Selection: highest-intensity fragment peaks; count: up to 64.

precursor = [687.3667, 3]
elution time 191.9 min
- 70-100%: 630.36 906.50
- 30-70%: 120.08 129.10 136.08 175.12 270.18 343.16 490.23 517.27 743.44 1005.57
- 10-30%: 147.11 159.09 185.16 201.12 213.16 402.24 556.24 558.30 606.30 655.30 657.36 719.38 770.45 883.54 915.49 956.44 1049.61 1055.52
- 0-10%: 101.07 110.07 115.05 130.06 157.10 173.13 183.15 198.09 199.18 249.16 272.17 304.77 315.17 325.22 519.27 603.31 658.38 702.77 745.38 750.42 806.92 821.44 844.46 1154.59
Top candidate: VLGMPDTGGQVVYILDQVR [confident]
Modified residues: none; Elemental formula: C91H150N24O28S; Theoretical neutral mass: 2059.0772 Da; Share of listed intensity explained: 58%; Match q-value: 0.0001; From protein: Sucrose synthase (SHCRBa_008_B11_R_90, A0A059Q0B0); Measured neutral mass: 2059.078 Da
Assignments: 906.50 -> y(7); 630.36 -> y(5); 136.08 -> imm Y; 1005.57 -> y(8); 175.12 -> y(1); 743.44 -> y(6); 270.18 -> b(3); 517.27 -> y(4); 343.16 -> internal-DQV; 956.44 -> b(10); 402.24 -> y(3); 556.24 -> internal-PDTGGQ; 185.16 -> a(2); 1055.52 -> b(11); 213.16 -> b(2); 821.44 -> y(15)-H2O^2+; 101.07 -> imm Q; 1154.59 -> b(12); 115.05 -> internal-GG

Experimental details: Digestion was done with trypsin. The instrument in this experiment was Q Exactive.